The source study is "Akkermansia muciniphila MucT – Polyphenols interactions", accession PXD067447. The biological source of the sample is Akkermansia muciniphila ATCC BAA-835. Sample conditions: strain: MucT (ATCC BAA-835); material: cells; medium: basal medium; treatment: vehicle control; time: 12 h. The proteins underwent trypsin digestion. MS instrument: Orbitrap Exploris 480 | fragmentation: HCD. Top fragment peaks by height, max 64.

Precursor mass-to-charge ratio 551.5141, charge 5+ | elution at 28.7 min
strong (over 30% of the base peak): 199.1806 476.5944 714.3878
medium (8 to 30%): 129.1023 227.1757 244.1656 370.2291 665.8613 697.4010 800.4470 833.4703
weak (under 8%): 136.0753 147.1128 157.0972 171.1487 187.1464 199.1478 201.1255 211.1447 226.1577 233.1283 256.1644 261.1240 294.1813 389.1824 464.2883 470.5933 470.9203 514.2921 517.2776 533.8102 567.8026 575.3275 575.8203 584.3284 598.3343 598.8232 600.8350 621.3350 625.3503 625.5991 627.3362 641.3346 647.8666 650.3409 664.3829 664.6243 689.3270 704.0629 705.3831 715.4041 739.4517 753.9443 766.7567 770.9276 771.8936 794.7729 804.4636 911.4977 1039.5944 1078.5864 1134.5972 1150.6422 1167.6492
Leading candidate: VGVVTSTKMDKTIVVEYVARVPHPK
Match probability: 0.99
Mods: none
Molecular formula: C124H209N33O35S
Intensity explained: 20%
Bonds covered: 13 of 24
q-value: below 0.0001
From protein: Small ribosomal subunit protein uS17 (rpsQ, B2UMT0)
Taxon: Akkermansia muciniphila
Annotation:
129.1023: a2
136.0753: imm(Y)
147.1128: y1
157.0972: b2
244.1656: y2
256.1644: b3
533.8102: y9++
598.3343: y10++
647.8666: y11++
697.4010: y12++
704.0629: y18+++
753.9443: y13++
766.7567: y20+++
800.4470: y21+++
804.4636: y14++
833.4703: y22+++
Probable co-eluting peptide: LLPYQKGDFKGIFK [z=3] - b2 227.1757, y2 294.1813, y4 464.2883, y6 739.4517, y8 911.4977, y9 1039.5944, y10 1167.6492